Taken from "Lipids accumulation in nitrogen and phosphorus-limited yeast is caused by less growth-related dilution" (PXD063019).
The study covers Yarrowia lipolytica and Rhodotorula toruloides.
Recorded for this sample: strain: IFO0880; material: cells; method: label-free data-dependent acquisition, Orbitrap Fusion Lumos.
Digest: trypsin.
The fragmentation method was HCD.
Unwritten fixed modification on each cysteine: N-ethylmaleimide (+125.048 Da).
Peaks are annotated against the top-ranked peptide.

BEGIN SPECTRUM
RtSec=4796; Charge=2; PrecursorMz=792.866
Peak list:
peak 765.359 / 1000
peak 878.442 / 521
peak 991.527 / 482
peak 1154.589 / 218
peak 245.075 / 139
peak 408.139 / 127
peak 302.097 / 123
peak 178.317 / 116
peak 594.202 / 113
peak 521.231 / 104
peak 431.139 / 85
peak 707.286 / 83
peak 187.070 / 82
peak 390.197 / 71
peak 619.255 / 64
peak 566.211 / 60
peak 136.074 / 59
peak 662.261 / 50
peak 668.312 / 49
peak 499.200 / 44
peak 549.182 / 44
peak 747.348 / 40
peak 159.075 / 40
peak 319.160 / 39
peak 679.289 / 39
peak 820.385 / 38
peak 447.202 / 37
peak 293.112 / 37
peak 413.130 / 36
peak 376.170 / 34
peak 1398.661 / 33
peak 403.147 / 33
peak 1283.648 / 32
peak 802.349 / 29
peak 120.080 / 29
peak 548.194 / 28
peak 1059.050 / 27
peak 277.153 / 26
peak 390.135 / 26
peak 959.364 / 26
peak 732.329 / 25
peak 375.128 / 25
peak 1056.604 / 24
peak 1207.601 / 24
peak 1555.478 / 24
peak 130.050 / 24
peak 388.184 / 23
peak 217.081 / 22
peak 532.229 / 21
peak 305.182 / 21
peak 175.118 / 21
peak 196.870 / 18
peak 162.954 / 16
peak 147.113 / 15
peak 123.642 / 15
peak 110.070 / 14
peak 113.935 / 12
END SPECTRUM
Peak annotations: 147.113 -> y1, 319.160 -> y3, 390.197 -> y4, 521.231 -> y5, 668.312 -> y6, 765.359 -> y7, 878.442 -> y8, 991.527 -> y9, 1154.589 -> y10, 1398.661 -> y12, 187.070 -> b2, 302.097 -> b3, 431.139 -> b4, 594.202 -> b5, 707.286 -> b6, 747.348 -> y7-H2O, 413.130 -> b4-H2O, 159.075 -> a2, 403.147 -> a4, 566.211 -> a5, 679.289 -> a6, 217.081 -> internal ED-CO, 245.075 -> internal ED, 277.153 -> internal YI, 293.112 -> internal EY, 376.170 -> internal PFM, 408.139 -> internal DEY, 447.202 -> internal PFMA, 619.255 -> internal PFMAGD, 120.080 -> imm F, 136.074 -> imm Y
Ranked matches:
1. GEDEYIIPFMAGDK (confidence 0.99)
Modifications: none
Share of listed intensity explained: 83%
Bonds covered: 11 of 13
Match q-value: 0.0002